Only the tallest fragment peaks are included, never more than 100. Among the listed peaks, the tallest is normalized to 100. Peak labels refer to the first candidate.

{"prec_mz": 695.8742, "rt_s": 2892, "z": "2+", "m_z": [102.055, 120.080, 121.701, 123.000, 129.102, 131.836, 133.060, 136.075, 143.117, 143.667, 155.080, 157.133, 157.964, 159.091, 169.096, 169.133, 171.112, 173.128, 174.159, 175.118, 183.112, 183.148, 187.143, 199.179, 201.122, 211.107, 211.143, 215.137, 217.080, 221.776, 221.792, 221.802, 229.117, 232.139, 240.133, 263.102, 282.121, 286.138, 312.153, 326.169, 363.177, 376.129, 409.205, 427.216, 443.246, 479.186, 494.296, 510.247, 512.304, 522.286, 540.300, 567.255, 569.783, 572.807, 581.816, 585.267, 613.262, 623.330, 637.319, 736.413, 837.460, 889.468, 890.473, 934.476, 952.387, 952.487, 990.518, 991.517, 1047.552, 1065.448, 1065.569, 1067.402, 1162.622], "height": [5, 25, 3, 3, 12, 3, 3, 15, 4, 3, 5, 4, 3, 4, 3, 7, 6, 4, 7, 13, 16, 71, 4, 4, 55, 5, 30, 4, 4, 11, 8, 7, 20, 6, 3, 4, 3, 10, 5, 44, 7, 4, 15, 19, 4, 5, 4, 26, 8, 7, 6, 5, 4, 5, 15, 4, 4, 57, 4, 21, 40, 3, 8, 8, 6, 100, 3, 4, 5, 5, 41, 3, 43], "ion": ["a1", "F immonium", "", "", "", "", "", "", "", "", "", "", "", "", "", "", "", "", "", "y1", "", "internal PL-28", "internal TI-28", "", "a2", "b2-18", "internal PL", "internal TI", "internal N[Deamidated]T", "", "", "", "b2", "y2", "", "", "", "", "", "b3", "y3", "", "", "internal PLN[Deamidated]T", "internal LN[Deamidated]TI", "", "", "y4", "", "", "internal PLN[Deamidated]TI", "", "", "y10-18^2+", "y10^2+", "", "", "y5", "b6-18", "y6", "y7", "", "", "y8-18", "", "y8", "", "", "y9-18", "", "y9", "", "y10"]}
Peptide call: EVPLN[Deamidated]TIIFMGR (0.99)
Modified residues: deamidation on N5
Chemical formula: C63H103N15O18S
Theoretical neutral mass: 1389.7326 Da
Precursor mass error: +0.9 ppm
Intensity explained: 73%
Backbone bonds with an ion: 10 of 11
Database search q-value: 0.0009

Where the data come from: organism=Homo sapiens. Experimental condition: material: ancient dental calculus. Protease: trypsin.